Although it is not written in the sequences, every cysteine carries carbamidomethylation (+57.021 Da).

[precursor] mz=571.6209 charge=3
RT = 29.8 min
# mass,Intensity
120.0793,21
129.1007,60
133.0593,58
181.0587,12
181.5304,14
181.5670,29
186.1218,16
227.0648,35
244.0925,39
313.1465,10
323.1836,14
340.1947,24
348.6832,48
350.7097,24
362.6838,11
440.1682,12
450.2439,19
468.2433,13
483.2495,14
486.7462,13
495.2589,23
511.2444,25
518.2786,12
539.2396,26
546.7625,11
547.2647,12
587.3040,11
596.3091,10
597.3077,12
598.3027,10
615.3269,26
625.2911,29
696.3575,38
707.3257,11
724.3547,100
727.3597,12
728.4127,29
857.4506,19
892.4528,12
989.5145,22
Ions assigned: y1 +N 133.0593, y8 892.4528, y9 +P 989.5145, y9^2+ 495.2589, b2 +GK 186.1218, b5 +GMH 511.2444, b7 +GG 625.2911, b7^2+ 313.1465, b8 +V 724.3547, b8^2+ 362.6838, b13^2+ 596.3091, y2-H2O 244.0925, y9-NH3^2+ 486.7462, y14-NH3^2+ 727.3597, b8-NH3 707.3257, b13-H2O^2+ 587.3040, a5 483.2495, a8 696.3575, internal-PGGKQF 615.3269, imm F 120.0793
Possible identities:
1. GKGMHGGVPGGKQFIEN - probable, 90%
Monoisotopic mass: 1711.8464 Da
Precursor mass error: -3.2 ppm
Bond coverage: 7 of 16
Protein's organism: Homo sapiens
Measured neutral mass: 1711.841 Da
Order taken from the database: G1-K2, G3-H5, G10-Q13, F14-E16

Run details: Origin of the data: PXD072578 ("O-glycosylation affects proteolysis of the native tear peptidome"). Organism: Homo sapiens. Recorded for this sample: material: tear fluid; extract: endogenous peptides (10 kDa filtrate). Undigested sample; no protease applied. Fragmentation by HCD; spectra measured on Orbitrap Eclipse.